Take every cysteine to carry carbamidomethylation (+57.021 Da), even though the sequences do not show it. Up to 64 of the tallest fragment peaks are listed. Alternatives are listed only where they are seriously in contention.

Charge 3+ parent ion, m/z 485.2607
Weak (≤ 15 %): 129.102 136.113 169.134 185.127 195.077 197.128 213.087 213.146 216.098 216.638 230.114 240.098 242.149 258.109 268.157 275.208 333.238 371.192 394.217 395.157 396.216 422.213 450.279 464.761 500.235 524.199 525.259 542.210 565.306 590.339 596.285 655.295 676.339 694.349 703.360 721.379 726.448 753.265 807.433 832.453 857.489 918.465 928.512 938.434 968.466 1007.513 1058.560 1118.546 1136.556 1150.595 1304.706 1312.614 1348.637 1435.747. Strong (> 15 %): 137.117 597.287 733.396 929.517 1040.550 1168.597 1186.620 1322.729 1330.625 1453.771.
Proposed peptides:
1) MK[Label:13C(6)15N(2)]QEPVK[Label:13C(6)15N(2)]PEEGR[Label:13C(6)15N(4)] - confident, 99%
Formula: C42[13C]18H102N10[15N]8O20S | Theoretical neutral mass: 1452.7605 Da | Precursor mass error: -0.2 ppm | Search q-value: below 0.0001 | Measured neutral mass: 1452.760 Da
Ions assigned:
185.127: y1 +R[Label:13C(6)15N(4)]
242.149: y2 +G
371.192: y3 +E
500.235: y4 +E
597.287: y5 +P
733.396: y6 +K[Label:13C(6)15N(2)]
929.517: y8 +PV
1058.560: y9 +E
1186.620: y10 +Q
1322.729: y11 +K[Label:13C(6)15N(2)]
268.157: b2 +MK[Label:13C(6)15N(2)]
396.216: b3 +Q
525.259: b4 +E
721.379: b6 +PV
857.489: b7 +K[Label:13C(6)15N(2)]
1040.550: y9-H2O
1453.771: prec
169.134: internal-PV-CO
197.128: internal-PV
230.114: internal-QE-CO
240.098: internal-QE-H2O
258.109: internal-QE
333.238: internal-PVK[Label:13C(6)15N(2)]
394.217: internal-K[Label:13C(6)15N(2)]QE

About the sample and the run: The biological material was derived from Homo sapiens. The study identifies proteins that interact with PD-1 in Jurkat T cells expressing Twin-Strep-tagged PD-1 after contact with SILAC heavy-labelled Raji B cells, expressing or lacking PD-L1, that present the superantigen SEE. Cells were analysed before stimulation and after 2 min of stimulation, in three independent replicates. The sample: strain: Jurkat T cells with heavy-labelled Raji B cells; material: PD-1-OST affinity-purified complexes from cell lysate; extract: Strep-Tactin affinity purification. The peptides come from proteins digested with trypsin. Recorded on Orbitrap Fusion Lumos. Peaks come from MaxQuant's processed lists, in which most multiply charged fragments are given as 1+.